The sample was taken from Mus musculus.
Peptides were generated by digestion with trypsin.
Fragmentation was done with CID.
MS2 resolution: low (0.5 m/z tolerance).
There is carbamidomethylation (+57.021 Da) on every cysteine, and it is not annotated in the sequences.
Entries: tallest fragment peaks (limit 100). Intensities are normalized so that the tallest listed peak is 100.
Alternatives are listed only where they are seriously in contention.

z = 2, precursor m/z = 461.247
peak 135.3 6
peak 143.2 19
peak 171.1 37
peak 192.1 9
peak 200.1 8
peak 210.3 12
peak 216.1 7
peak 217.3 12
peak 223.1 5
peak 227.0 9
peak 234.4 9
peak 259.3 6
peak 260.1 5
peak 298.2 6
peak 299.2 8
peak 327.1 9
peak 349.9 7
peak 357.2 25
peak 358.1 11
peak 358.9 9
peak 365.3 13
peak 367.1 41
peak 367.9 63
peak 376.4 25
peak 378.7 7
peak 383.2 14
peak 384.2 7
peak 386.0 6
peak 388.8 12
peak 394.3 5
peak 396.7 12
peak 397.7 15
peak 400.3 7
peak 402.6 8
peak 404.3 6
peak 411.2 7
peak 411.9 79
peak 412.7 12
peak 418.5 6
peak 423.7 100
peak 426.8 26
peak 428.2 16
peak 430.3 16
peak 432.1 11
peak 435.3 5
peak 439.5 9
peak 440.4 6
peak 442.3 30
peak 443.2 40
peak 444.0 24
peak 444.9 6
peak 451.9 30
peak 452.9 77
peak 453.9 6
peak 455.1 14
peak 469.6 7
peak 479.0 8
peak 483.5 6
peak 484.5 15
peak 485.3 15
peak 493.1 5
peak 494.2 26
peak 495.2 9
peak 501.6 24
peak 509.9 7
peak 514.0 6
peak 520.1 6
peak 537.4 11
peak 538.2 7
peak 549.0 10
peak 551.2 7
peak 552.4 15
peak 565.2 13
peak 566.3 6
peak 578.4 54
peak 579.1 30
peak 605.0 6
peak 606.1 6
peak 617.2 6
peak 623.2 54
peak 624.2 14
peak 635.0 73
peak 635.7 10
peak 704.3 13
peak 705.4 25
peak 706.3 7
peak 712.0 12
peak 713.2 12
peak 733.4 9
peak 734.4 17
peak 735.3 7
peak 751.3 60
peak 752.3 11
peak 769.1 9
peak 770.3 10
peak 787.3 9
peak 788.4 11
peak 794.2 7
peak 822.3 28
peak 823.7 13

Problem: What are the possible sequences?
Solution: VAQEHFGK(+6.02)
Confidence in the match: firm

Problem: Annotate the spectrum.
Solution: 171.1 b2; 192.1 y2-H2O; 299.2 b3; 357.2 y3; 411.2 b4-NH3; 411.9 y7++; 428.2 b4; 451.9 precursor-H2O++; 494.2 y4; 495.2 y4 13C; 565.2 b5; 566.3 b5 13C; 623.2 y5; 624.2 y5 13C; 751.3 y6; 822.3 y7